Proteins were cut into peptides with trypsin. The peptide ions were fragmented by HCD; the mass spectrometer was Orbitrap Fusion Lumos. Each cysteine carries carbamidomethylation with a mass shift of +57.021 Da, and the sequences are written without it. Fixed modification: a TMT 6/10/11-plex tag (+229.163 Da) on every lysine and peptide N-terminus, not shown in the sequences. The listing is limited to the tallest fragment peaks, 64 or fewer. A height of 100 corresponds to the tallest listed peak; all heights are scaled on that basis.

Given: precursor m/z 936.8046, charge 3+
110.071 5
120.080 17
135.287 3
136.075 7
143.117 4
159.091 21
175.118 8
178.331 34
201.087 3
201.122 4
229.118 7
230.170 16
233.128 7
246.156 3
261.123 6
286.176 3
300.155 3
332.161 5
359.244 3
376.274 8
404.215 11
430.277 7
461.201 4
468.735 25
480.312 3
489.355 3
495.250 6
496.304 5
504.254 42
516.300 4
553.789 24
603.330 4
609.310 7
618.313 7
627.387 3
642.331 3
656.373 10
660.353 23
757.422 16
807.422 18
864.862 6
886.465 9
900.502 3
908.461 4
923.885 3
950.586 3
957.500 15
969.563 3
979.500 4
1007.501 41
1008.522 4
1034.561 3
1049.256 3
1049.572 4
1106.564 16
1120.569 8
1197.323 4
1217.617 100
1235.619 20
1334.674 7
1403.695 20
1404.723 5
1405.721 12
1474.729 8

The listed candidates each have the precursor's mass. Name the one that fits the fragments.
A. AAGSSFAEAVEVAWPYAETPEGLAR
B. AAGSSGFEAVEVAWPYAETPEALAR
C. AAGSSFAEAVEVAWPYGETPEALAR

Best fit: B
Count of matched b and y ions: 7 for A, 22 for B and 11 for C.

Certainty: confident
Ions assigned: 175.12 y1, 246.16 y2, 359.24 y3, 430.28 y4, 656.37 y6, 757.42 y7, 886.47 y8, 957.50 y9, 1120.57 y10, 1217.62 y11, 609.31 y11^2, 1403.70 y12, 1474.73 y13, 516.30 b4, 603.33 b5, 660.35 b6, 807.42 b7, 1007.50 b9, 1106.56 b10, 1235.62 b11, 1334.67 b12, 1405.72 b13, 979.50 a9, 201.09 internal-EA, 201.12 internal-VE-CO, 229.12 internal-VE, 233.13 internal-PY-CO, 261.12 internal-PY, 300.16 internal-EAV, 332.16 internal-PYA, 461.20 internal-PYAE, 120.08 imm F, 136.08 imm Y, 159.09 imm W, 230.17 cleaved tag